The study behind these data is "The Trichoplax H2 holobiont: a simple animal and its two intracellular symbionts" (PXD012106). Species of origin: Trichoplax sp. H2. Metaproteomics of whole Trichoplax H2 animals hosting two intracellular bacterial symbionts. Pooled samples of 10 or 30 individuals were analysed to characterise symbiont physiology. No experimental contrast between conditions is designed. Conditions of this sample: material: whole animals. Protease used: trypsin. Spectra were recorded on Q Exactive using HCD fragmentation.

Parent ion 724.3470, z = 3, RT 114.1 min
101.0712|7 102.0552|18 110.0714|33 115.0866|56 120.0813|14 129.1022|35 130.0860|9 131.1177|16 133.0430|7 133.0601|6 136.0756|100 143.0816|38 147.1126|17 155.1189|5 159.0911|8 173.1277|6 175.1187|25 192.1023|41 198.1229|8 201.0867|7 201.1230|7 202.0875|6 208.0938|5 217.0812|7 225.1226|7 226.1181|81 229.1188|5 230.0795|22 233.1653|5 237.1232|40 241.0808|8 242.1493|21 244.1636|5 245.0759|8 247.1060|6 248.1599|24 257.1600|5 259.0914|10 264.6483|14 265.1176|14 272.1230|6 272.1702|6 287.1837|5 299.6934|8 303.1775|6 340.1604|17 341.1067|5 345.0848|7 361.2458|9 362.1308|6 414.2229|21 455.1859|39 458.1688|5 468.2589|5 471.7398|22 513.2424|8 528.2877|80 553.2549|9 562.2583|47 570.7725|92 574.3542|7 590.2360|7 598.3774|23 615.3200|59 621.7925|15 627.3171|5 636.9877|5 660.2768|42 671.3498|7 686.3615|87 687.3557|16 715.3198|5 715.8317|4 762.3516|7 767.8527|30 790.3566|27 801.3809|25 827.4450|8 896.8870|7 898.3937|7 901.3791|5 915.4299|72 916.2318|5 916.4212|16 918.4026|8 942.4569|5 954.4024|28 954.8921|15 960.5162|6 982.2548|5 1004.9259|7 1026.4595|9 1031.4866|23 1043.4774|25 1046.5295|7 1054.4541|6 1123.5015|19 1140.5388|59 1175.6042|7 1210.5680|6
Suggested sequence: IQKWDC[Carbamidomethyl]SLPQNDASPQQR
Confidence in the match: very high, 99%
Close rivals: none close
Modifications: carbamidomethylation on C6
Theoretical neutral mass: 2170.0226 Da
Precursor error: -1.6 ppm
Share of listed intensity explained: 42%
Bond coverage: 12 of 17
Order taken from the database: I1-Q2, K3-D5, C6-S7, P15-Q16
Annotated peaks: 570.7725: y10++ | 686.3615: y6 | 528.2877: y4 | 915.4299: y8 | 615.3200: y5 | 1140.5388: y10 | 562.2583: y10-NH3++ | 455.1859: int PQND | 1043.4774: y9 | 801.3809: y7 | 175.1187: y1 | 1031.4866: b8 | 242.1493: b2 | 1123.5015: y10-NH3 | 340.1604: int PQN | 264.6483: y4++ | 1026.4595: y9-NH3 | 159.0911: imm W | 918.4026: b7 | 513.2424: y9-H2O++ | 590.2360: int KWDC[Carbamidomethyl] | 101.0712: imm Q | 133.0430: imm C(cam) | 898.3937: y8-NH3 | 671.3498: b5 | 225.1226: b2-NH3 | 303.1775: y2 | 901.3791: b7-NH3 | 627.3171: y11++